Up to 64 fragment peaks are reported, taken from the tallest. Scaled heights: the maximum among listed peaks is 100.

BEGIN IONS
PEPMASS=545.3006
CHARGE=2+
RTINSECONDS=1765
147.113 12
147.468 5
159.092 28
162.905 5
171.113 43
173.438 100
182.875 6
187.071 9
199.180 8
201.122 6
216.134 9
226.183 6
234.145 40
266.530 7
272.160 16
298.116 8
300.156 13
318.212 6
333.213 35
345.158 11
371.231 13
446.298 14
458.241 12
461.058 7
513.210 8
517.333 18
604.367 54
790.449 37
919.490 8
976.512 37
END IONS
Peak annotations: 147.113 y1, 159.092 imm W, 171.113 b2, 187.071 int(GE), 216.134 y2-H2O, 234.145 y2, 272.160 a3, 300.156 b3, 333.213 y3, 345.158 int(WSA), 371.231 int(SAIV), 446.298 y4, 458.241 int(WSAI), 517.333 y5, 604.367 y6, 790.449 y7, 919.490 y8, 976.512 y9
Sequence: LGEWSAIVSK - 99%
PTMs: none
Formula: C50H80N12O15
Monoisotopic mass: 1088.5866 Da
Precursor mass error: +0.0 ppm
Bond coverage: 9 of 9
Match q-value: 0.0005
Species: Clostridioides difficile
Precursor neutral mass: 1088.587 Da
Order taken from the database: none

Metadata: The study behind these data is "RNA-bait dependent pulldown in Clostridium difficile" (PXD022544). Species of origin: Clostridioides difficile 630. Recorded for this sample: strain: 630; material: cell lysate; extract: RNA-bait pull-down eluate (streptavidin beads). The enzyme used for digestion was trypsin. The spectra come from Orbitrap Fusion, and fragmentation was by HCD.